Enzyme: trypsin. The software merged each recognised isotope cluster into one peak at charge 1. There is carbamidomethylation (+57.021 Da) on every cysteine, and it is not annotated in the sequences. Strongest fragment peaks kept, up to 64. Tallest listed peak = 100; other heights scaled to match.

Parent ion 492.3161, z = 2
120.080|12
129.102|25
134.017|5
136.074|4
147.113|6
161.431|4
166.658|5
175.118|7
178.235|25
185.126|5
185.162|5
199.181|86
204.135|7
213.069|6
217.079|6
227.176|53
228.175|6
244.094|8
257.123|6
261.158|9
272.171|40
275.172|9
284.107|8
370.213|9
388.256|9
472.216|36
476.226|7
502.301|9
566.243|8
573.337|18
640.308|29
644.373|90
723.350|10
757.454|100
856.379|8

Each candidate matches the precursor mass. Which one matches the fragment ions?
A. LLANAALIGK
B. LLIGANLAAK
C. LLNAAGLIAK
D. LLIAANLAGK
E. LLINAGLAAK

D, namely LLIAANLAGK.

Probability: 99%
Annotated peaks:
129.102	y1-H2O
147.113	y1
199.181	a2
204.135	y2
227.176	b2
257.123	int(AAN)
275.172	y3
388.256	y4
502.301	y5
573.337	y6
644.373	y7
757.454	y8